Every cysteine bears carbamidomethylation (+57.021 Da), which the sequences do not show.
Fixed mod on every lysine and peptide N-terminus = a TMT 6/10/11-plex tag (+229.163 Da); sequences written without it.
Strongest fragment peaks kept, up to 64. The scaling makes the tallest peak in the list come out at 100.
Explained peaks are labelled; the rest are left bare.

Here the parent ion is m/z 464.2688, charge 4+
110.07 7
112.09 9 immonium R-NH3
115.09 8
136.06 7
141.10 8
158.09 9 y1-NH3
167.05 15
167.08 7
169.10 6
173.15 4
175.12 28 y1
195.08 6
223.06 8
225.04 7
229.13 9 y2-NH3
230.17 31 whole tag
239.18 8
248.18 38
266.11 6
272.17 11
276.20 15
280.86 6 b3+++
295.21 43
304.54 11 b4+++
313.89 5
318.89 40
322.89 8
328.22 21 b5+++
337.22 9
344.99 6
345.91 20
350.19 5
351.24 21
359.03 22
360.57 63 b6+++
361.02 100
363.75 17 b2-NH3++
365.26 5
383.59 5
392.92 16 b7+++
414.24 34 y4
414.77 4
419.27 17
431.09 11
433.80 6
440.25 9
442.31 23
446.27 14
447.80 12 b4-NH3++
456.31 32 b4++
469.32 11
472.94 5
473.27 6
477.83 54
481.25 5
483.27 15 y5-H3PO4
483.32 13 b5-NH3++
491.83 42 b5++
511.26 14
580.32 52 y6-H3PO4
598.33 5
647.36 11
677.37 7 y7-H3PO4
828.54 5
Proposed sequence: RKPAAPPPS(ph)PAAR (firm)
Molecular formula: C74[13C]8H139N22[15N]2O22P; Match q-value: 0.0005; Taxon: Homo sapiens; Precursor neutral mass: 1853.046 Da; Order not shown by the fragments: R1-P3, P8-S9, P10-A12

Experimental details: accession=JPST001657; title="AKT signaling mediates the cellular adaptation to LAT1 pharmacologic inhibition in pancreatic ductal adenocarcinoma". The biological material was derived from Homo sapiens. Protein digestion was performed with trypsin. Instrument: Q Exactive.